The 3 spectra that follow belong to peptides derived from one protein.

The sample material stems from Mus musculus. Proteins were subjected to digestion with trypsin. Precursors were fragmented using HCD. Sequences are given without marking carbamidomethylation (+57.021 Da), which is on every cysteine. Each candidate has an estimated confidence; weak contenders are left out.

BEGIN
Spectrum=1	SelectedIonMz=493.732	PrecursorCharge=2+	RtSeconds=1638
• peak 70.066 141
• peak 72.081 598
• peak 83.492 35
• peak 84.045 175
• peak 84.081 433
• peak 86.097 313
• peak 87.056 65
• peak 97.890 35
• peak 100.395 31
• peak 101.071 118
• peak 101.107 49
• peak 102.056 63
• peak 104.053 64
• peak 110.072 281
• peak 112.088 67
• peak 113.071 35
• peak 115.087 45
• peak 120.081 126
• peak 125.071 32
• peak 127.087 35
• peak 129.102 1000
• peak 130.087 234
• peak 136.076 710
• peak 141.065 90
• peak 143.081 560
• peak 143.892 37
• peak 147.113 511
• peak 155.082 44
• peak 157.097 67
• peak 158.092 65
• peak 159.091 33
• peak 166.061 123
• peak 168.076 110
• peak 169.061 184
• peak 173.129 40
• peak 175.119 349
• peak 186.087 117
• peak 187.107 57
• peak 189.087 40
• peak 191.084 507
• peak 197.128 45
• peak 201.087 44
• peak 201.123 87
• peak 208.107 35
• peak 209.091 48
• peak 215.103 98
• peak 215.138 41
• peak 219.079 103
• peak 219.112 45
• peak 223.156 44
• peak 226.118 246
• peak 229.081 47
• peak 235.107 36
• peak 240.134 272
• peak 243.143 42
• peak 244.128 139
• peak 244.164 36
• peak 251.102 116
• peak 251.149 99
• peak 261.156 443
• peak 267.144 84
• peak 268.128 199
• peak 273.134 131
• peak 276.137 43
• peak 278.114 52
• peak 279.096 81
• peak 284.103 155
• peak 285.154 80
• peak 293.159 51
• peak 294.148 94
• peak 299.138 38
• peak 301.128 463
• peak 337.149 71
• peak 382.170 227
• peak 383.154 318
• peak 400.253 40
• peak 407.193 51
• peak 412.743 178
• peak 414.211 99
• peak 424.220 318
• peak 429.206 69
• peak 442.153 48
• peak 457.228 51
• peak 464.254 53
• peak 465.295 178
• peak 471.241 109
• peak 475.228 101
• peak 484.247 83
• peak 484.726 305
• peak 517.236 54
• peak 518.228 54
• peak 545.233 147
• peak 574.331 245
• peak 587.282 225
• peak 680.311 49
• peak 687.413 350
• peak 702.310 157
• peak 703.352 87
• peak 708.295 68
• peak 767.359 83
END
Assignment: QGVDYYNK
Assignment confidence: secure
Also possible: none found
Ion assignments: {"147.113": "y1", "261.156": "y2", "424.220": "y3", "587.282": "y4", "294.148": "y4²⁺", "702.310": "y5", "186.087": "b2", "285.154": "b3", "129.102": "y1-H2O", "130.087": "y1-NH3", "244.128": "y2-NH3", "407.193": "y3-NH3", "168.076": "b2-H2O", "169.061": "b2-NH3", "267.144": "b3-H2O", "268.128": "b3-NH3", "382.170": "b4-H2O", "383.154": "b4-NH3", "545.233": "b5-H2O", "708.295": "b6-H2O", "101.071": "a1", "158.092": "a2", "484.726": "precursor-H2O²⁺", "72.081": "Imm-V", "84.045": "Imm-Q-NH3", "84.081": "Imm-K-NH3", "87.056": "Imm-N", "101.107": "Imm-K", "136.076": "Imm-Y"}

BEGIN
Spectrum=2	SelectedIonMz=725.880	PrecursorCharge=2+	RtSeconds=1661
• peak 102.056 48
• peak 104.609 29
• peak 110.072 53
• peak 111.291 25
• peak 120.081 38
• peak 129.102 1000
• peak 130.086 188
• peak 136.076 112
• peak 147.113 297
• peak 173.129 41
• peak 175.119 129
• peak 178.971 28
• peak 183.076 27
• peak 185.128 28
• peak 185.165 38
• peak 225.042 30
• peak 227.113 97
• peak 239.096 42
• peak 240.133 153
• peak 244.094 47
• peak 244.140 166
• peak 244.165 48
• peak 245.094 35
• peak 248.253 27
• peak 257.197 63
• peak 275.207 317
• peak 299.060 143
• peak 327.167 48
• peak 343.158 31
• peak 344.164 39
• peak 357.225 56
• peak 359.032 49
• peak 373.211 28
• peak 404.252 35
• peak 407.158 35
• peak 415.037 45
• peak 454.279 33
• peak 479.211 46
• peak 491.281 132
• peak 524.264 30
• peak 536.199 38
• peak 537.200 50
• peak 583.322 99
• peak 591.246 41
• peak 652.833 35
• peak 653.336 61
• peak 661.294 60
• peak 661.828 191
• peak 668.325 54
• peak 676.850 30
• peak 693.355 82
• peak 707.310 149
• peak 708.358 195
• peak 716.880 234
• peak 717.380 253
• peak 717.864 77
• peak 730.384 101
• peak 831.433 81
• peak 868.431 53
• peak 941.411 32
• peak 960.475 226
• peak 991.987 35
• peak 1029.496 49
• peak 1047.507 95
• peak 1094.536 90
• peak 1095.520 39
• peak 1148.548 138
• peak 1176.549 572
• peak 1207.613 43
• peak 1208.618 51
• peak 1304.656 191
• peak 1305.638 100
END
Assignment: SRLPEFTESEKK
Assignment confidence: secure
Also possible: none found
Ion assignments: {"147.113": "y1", "275.207": "y2", "404.252": "y3", "491.281": "y4", "868.431": "y7", "1094.536": "y9", "1207.613": "y10", "244.140": "b2", "357.225": "b3", "454.279": "b4", "583.322": "b5", "730.384": "b6", "831.433": "b7", "960.475": "b8", "1047.507": "b9", "524.264": "b9²⁺", "1176.549": "b10", "1304.656": "b11", "652.833": "b11²⁺", "129.102": "y1-H2O", "130.086": "y1-NH3", "257.197": "y2-H2O", "227.113": "b2-NH3", "1029.496": "b9-H2O", "716.880": "precursor-H2O²⁺", "102.056": "Imm-E", "120.081": "Imm-F", "717.380": "precursor-H2O²⁺ isotope", "1208.618": "y10 isotope"}

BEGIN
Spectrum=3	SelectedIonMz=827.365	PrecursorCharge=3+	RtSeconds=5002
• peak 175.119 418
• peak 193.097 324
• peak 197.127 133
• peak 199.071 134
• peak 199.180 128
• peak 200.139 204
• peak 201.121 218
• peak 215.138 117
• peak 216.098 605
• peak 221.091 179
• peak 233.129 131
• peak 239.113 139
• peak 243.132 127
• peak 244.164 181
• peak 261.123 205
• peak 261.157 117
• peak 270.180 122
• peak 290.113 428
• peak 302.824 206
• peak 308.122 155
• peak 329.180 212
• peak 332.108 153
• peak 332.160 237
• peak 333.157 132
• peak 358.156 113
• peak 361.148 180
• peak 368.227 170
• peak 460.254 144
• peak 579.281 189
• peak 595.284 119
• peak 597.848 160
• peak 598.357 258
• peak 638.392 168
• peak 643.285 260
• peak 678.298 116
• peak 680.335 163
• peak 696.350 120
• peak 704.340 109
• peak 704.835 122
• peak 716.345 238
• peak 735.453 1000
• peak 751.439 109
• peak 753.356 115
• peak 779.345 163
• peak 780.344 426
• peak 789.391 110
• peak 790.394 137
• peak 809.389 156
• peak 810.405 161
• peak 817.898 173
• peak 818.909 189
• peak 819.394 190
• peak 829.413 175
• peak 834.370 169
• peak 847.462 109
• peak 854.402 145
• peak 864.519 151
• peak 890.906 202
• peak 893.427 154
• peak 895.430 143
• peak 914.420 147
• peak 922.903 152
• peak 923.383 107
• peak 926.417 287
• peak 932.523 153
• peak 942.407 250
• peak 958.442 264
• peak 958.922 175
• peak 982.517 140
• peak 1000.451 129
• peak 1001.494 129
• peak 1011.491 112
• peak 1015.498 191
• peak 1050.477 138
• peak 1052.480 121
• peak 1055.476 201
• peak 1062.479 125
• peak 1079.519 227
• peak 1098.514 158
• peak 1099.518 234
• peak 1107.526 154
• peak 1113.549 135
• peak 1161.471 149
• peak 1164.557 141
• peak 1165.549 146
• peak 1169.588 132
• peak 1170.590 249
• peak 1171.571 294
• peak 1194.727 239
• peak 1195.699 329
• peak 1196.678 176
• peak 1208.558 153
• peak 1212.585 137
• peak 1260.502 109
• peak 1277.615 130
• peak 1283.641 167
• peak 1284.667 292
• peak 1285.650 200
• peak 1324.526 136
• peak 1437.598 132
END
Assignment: GYSAWALM[+15.9949]DNFEWLHGYTM[+15.9949]R
Assignment confidence: secure
Also possible: none found
Ion assignments: {"175.119": "y1", "643.285": "y5", "780.344": "y6", "893.427": "y7", "1079.519": "y8", "1208.558": "y9", "922.903": "y14²⁺", "221.091": "b2", "308.122": "b3", "716.345": "y6-CH4SO", "1062.479": "y8-NH3", "890.906": "y14-CH4SO²⁺", "290.113": "b3-H2O", "361.148": "b4-H2O", "193.097": "a2"}

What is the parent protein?
Lactase/phlorizin hydrolase (Lct, F8VPT3).